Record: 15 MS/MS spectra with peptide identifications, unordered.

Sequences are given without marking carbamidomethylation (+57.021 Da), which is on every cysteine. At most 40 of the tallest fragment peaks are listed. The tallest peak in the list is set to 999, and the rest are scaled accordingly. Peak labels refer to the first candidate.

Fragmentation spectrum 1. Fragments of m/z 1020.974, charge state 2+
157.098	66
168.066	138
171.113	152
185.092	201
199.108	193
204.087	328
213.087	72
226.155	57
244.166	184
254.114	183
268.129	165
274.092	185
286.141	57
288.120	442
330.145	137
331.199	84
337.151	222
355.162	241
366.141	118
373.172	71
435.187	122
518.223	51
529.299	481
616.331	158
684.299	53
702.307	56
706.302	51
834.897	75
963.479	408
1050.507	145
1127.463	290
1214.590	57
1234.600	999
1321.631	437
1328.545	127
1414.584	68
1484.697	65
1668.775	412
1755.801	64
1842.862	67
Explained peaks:
| m/z | ion |
|---|---|
| 244.166 | y2 |
| 331.199 | y3 |
| 529.299 | y5 |
| 616.331 | y6 |
| 963.479 | y9 |
| 1050.507 | y10 |
| 1234.600 | y12 |
| 1321.631 | y13 |
| 1484.697 | y14 |
| 1668.775 | y16 |
| 834.897 | y16^2 |
| 1755.801 | y17 |
| 1842.862 | y18 |
| 199.108 | b2 |
| 286.141 | b3 |
| 373.172 | b4 |
| 226.155 | y2-H2O |
| 268.129 | b3-H2O |
| 355.162 | b4-H2O |
| 702.307 | b7-H2O |
| 171.113 | a2 |
| 157.098 | internal PS-CO |
| 185.092 | internal PS |
| 435.187 | internal SPSY |
Peptide: TPSSPSYSPSSPSYSPTSPK
Probability: 0.99
Runners-up: none close
Bonds covered: 12 of 19
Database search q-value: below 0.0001

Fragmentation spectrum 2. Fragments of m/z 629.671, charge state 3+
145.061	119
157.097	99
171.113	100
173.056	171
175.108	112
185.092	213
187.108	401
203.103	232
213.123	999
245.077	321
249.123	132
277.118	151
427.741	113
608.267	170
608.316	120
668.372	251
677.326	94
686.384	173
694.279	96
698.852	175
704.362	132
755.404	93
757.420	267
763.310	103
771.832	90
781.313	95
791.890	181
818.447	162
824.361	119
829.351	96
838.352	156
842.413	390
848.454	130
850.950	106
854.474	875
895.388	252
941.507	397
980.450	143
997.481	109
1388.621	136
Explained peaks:
| m/z | ion |
|---|---|
| 187.108 | y2 |
| 686.384 | y6 |
| 757.420 | y7 |
| 854.474 | y8 |
| 427.741 | y8^2 |
| 941.507 | y9 |
| 171.113 | b2 |
| 818.447 | b7 |
| 850.950 | b15^2 |
| 668.372 | y6-H2O |
Peptide: LGNEKYLQSPALRTEPA
Probability: 0.90
Runners-up: none close
Bonds covered: 7 of 16
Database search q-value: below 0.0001

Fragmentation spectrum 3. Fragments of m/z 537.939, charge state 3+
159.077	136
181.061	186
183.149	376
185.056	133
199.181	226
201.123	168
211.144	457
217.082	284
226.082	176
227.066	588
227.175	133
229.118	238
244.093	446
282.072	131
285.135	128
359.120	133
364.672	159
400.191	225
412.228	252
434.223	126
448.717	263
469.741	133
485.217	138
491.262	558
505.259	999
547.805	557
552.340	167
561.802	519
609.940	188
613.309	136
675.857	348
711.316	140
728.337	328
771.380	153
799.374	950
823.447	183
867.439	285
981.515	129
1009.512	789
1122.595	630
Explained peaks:
| m/z | ion |
|---|---|
| 728.337 | b6 |
| 364.672 | b6^2 |
| 799.374 | b7 |
| 400.191 | b7^2 |
| 448.717 | b8^2 |
| 1009.512 | b9 |
| 505.259 | b9^2 |
| 1122.595 | b10 |
| 561.802 | b10^2 |
| 675.857 | b12^2 |
| 244.093 | y2-H2O |
| 359.120 | y3-H2O |
| 867.439 | y8-NH3 |
| 711.316 | b6-NH3 |
| 159.077 | a2 |
| 771.380 | a7 |
| 981.515 | a9 |
| 183.149 | internal PL-CO |
| 199.181 | internal LI-CO |
| 201.123 | internal ID-CO |
| 211.144 | internal PL |
| 227.175 | internal LI |
| 229.118 | internal ID |
| 285.135 | internal FH |
| 485.217 | internal EFHA |
| 552.340 | internal PLIID |
Peptide: ADKEFHAPLIIDEN
Probability: 0.90
Runners-up: none close
Bonds covered: 6 of 13
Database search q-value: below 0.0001

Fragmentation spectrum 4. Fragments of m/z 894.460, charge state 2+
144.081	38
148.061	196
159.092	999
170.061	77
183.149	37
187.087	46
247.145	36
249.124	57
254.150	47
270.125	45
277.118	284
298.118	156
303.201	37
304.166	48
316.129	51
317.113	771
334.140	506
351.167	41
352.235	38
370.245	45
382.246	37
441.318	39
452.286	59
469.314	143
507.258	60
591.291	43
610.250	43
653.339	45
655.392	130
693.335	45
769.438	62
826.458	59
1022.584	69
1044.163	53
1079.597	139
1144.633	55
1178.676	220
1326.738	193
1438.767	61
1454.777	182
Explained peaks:
| m/z | ion |
|---|---|
| 148.061 | y1 |
| 334.140 | y2 |
| 610.250 | y4 |
| 370.245 | b3 |
| 469.314 | b4 |
| 655.392 | b5 |
| 769.438 | b6 |
| 826.458 | b7 |
| 1022.584 | b9 |
| 1079.597 | b10 |
| 1178.676 | b11 |
| 1454.777 | b13 |
| 316.129 | y2-H2O |
| 352.235 | b3-H2O |
| 452.286 | b4-NH3 |
| 441.318 | a4 |
| 247.145 | internal VF |
| 249.124 | internal FE-CO |
| 254.150 | internal GPV |
| 277.118 | internal FE |
| 304.166 | internal GVF |
| 159.092 | immonium W |
Peptide: KQIVWNGPVGVFEWE
Probability: 0.99
Runners-up: none close
Bonds covered: 10 of 14
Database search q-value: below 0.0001

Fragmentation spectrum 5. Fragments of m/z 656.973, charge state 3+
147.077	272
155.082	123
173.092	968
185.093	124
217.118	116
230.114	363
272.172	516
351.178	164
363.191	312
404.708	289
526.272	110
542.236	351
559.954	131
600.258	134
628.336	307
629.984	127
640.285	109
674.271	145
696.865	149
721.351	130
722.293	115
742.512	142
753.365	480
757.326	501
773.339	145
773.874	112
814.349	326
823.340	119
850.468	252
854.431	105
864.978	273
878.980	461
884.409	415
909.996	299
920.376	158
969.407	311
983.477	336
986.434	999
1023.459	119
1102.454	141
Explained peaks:
| m/z | ion |
|---|---|
| 173.092 | y2 |
| 230.114 | y3 |
| 986.434 | y10 |
| 753.365 | b6 |
| 884.409 | b7 |
| 983.477 | b8 |
| 155.082 | y2-H2O |
| 969.407 | y10-NH3 |
| 600.258 | y12-NH3^2 |
| 542.236 | internal PSGHY |
| 640.285 | internal PHQNY |
Peptide: LPHQNYMVPSGHYSQGPG
Probability: 0.90
Runners-up: none close
Bonds covered: 5 of 17
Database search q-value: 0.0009

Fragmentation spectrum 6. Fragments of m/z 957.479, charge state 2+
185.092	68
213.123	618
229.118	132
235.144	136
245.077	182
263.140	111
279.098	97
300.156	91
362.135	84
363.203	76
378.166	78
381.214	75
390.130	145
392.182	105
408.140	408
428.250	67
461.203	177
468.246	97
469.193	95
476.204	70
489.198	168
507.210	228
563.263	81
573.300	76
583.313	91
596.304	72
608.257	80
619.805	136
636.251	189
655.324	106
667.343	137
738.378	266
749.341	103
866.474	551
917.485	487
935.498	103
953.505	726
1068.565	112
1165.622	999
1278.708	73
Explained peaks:
| m/z | ion |
|---|---|
| 213.123 | y2 |
| 300.156 | y3 |
| 428.250 | y4 |
| 1068.565 | y11 |
| 1165.622 | y12 |
| 583.313 | y12^2 |
| 1278.708 | y13 |
| 245.077 | b2 |
| 408.140 | b3 |
| 507.210 | b4 |
| 636.251 | b5 |
| 749.341 | b6 |
| 866.474 | y9-H2O |
| 953.505 | y10-H2O |
| 390.130 | b3-H2O |
| 489.198 | b4-H2O |
| 608.257 | a5 |
| 185.092 | internal PS |
| 229.118 | internal VE |
| 235.144 | internal YV-CO |
| 263.140 | internal YV |
| 279.098 | internal DY |
| 378.166 | internal DYV |
| 381.214 | internal PPSV |
| 392.182 | internal YVE |
| 468.246 | internal PPSVS |
| 596.304 | internal PPSVSQ |
Peptide: EDYVELPPSVSQAAKSPP
Probability: 0.99
Runners-up: none close
Bonds covered: 9 of 17
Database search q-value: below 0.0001

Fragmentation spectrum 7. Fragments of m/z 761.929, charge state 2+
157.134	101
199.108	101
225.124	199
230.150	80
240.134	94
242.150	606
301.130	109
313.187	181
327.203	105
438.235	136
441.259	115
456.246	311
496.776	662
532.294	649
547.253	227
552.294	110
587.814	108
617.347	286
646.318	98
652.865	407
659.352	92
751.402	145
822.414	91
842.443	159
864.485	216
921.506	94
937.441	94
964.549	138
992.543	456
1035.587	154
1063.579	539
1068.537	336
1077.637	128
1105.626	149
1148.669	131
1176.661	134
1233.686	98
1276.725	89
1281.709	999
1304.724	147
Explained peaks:
| m/z | ion |
|---|---|
| 1281.709 | y12 |
| 242.150 | b2 |
| 921.506 | b8 |
| 992.543 | b9 |
| 496.776 | b9^2 |
| 1105.626 | b10 |
| 1233.686 | b11 |
| 617.347 | b11^2 |
| 1304.724 | b12 |
| 652.865 | b12^2 |
| 225.124 | b2-NH3 |
| 964.549 | a9 |
| 1077.637 | a10 |
| 1276.725 | a12 |
| 313.187 | internal AIQ |
| 327.203 | internal AAAI |
Peptide: IQPFHRAAAIQAIS
Probability: 0.90
Runners-up: none close
Bonds covered: 6 of 13
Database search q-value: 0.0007

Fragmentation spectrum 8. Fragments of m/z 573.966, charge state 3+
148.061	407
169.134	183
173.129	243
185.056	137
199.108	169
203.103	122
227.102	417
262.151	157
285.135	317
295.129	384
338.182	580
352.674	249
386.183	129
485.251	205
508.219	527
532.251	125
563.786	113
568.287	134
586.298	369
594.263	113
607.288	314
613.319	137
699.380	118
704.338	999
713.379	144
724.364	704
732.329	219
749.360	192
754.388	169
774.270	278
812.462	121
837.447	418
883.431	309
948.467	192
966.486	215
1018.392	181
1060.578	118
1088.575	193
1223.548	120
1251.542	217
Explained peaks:
| m/z | ion |
|---|---|
| 148.061 | y1 |
| 295.129 | y2 |
| 724.364 | y6 |
| 837.447 | y7 |
| 966.486 | y8 |
| 338.182 | b3 |
| 485.251 | b4 |
| 586.298 | b5 |
| 754.388 | b7 |
| 883.431 | b8 |
| 713.379 | b13^2 |
| 173.129 | a2 |
| 568.287 | precursor-NH3^3 |
| 199.108 | internal TP |
| 285.135 | internal HF |
| 386.183 | internal HFT |
Peptide: TVHFTPAEISRSVFE
Probability: 0.90
Runners-up: none close
Bonds covered: 8 of 14
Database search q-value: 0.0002

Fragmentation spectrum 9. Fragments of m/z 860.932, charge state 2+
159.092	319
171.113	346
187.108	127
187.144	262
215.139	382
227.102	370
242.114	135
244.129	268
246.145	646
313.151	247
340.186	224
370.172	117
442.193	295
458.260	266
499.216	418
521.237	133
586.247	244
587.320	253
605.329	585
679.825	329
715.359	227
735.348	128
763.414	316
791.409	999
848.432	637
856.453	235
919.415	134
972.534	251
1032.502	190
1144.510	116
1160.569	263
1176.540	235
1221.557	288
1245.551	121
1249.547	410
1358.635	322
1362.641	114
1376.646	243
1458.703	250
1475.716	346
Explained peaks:
| m/z | ion |
|---|---|
| 246.145 | y3 |
| 215.139 | b2 |
| 458.260 | b4 |
| 605.329 | b5 |
| 791.409 | b6 |
| 848.432 | b7 |
| 1160.569 | b11 |
| 1376.646 | b13 |
| 1475.716 | b14 |
| 587.320 | b5-H2O |
| 1358.635 | b13-H2O |
| 679.825 | b13-H2O^2 |
| 187.144 | a2 |
| 763.414 | a6 |
| 171.113 | internal IG |
| 187.108 | internal SV |
| 242.114 | internal GPS |
| 244.129 | internal DK |
| 313.151 | internal PSGA |
| 442.193 | internal PSGAE |
| 159.092 | immonium W |
Peptide: ITDKFWGPSGAESVIGG
Probability: 0.99
Runners-up: none close
Bonds covered: 8 of 16
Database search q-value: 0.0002

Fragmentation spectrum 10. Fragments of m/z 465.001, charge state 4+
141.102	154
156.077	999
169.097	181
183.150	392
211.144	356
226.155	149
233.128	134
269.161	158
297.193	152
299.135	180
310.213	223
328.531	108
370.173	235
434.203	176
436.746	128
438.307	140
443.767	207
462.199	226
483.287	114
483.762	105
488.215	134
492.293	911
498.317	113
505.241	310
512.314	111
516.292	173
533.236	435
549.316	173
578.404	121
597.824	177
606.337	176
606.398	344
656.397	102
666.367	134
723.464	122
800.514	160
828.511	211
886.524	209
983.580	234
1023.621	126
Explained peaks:
| m/z | ion |
|---|---|
| 156.077 | y1 |
| 269.161 | y2 |
| 723.464 | y6 |
| 886.524 | y7 |
| 443.767 | y7^2 |
| 983.580 | y8 |
| 492.293 | y8^2 |
| 328.531 | y8^3 |
| 549.316 | y9^2 |
| 606.337 | y10^2 |
| 169.097 | b2 |
| 370.173 | b4 |
| 533.236 | b5 |
| 597.824 | y10-NH3^2 |
| 141.102 | a2 |
| 505.241 | a5 |
| 299.135 | internal PSN |
| 462.199 | internal PSNY |
| 516.292 | internal PYVR |
Peptide: APSNYLNNPYVRKALH
Probability: 0.99
Runners-up: none close
Bonds covered: 10 of 15
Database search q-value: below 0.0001

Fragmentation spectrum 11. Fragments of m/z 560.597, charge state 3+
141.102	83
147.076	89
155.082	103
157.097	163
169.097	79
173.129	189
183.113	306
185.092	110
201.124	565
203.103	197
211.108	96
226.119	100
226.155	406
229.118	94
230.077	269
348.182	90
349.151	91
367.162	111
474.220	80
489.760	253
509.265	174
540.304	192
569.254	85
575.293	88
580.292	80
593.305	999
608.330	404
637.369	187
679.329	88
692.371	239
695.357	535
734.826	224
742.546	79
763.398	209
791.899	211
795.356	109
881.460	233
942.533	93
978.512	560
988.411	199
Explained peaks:
| m/z | ion |
|---|---|
| 203.103 | y2 |
| 593.305 | y5 |
| 692.371 | y6 |
| 230.077 | b2 |
| 988.411 | b9 |
| 185.092 | y2-H2O |
| 575.293 | y5-H2O |
Peptide: DNVYHSSNAVYRAPS
Probability: 0.90
Runners-up: none close
Bonds covered: 4 of 14
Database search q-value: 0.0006

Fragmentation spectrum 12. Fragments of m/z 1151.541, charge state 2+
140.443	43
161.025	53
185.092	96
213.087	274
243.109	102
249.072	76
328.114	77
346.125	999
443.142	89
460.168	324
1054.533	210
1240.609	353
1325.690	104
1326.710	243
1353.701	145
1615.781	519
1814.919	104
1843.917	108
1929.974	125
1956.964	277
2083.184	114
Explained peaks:
| m/z | ion |
|---|---|
| 249.072 | y2 |
| 346.125 | y3 |
| 460.168 | y4 |
| 1054.533 | b9 |
| 1240.609 | b10 |
| 1353.701 | b11 |
| 1615.781 | b13 |
| 1956.964 | b16 |
| 328.114 | y3-H2O |
| 443.142 | y4-NH3 |
| 185.092 | internal PD-CO |
| 213.087 | internal PD |
| 243.109 | internal QN |
Peptide: TGTTVYRQFWIFDVQNPDD
Probability: 0.90
Runners-up: none close
Bonds covered: 7 of 18
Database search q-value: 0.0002

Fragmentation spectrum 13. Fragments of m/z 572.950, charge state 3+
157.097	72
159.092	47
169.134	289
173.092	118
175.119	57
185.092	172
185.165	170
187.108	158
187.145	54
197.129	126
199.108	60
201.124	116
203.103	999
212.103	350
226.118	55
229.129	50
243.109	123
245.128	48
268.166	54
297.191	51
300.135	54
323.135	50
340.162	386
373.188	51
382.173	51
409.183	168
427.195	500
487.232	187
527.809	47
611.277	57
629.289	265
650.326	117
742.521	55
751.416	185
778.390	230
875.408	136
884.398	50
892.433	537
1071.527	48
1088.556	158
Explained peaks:
| m/z | ion |
|---|---|
| 203.103 | y2 |
| 629.289 | y6 |
| 650.326 | b6 |
| 778.390 | b7 |
| 892.433 | b8 |
| 1088.556 | b10 |
| 185.092 | y2-H2O |
| 611.277 | y6-H2O |
| 875.408 | b8-NH3 |
| 1071.527 | b10-NH3 |
| 169.134 | internal PV-CO |
| 197.129 | internal PV |
| 212.103 | internal NP |
| 243.109 | internal QN |
| 245.128 | internal PF |
| 340.162 | internal QNP |
| 373.188 | internal PFQ |
| 427.195 | internal PNQS |
| 487.232 | internal PFQN |
Peptide: GGYKPFQNPVPNQSPS
Probability: 0.90
Runners-up: none close
Bonds covered: 5 of 15
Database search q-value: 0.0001

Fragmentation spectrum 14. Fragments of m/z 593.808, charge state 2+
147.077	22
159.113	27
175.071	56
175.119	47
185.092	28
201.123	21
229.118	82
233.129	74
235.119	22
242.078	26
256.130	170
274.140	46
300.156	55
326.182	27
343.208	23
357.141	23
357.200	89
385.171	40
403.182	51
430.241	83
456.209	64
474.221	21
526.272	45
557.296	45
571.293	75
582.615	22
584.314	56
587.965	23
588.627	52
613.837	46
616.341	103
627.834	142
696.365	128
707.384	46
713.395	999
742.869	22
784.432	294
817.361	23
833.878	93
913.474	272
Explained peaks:
| m/z | ion |
|---|---|
| 175.119 | y1 |
| 343.208 | y3 |
| 430.241 | y4 |
| 616.341 | y6 |
| 713.395 | y7 |
| 357.200 | y7^2 |
| 784.432 | y8 |
| 913.474 | y9 |
| 175.071 | b2 |
| 274.140 | b3 |
| 403.182 | b4 |
| 474.221 | b5 |
| 326.182 | y3-NH3 |
| 696.365 | y7-NH3 |
| 256.130 | b3-H2O |
| 385.171 | b4-H2O |
| 456.209 | b5-H2O |
| 147.077 | a2 |
| 185.092 | internal PS |
| 201.123 | internal VE-CO |
| 229.118 | internal VE |
| 300.156 | internal VEA |
Peptide: SSVEAPSVSPAR
Probability: 0.99
Runners-up: none close
Bonds covered: 8 of 11
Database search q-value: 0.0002

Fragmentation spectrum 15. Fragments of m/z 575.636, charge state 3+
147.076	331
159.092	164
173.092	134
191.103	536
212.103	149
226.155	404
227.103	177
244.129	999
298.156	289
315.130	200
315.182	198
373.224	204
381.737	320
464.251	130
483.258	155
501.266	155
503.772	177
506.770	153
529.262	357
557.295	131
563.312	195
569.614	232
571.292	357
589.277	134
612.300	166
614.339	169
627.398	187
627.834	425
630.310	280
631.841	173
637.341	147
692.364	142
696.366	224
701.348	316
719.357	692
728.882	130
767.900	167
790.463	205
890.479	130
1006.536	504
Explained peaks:
| m/z | ion |
|---|---|
| 191.103 | y2 |
| 719.357 | y7 |
| 315.182 | b2 |
| 627.398 | b5 |
| 790.463 | b6 |
| 1006.536 | b8 |
| 503.772 | b8^2 |
| 767.900 | b13^2 |
| 173.092 | y2-H2O |
| 701.348 | y7-H2O |
| 298.156 | b2-NH3 |
| 529.262 | internal PKSSE |
| 630.310 | internal PKSSET |
| 159.092 | immonium W |
Peptide: KWKALYTDPKSSETA
Probability: 0.90
Runners-up: none close
Bonds covered: 5 of 14
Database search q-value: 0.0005

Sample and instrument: The study identifies MHC class II peptides from Francisella tularensis presented by mouse bone marrow-derived dendritic cells infected with the LVS strain or its dsbA deletion mutant, with lipopolysaccharide-stimulated uninfected cells as controls. It also compares the proteomes of in vitro cultured LVS and LVS dsbA mutant bacteria by label-free quantitation. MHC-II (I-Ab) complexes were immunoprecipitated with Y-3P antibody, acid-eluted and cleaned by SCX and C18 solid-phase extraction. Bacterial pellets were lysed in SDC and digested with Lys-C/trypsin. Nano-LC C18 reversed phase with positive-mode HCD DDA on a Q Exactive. Sample preparation did not include digestion with a protease. Which instrument? Q Exactive.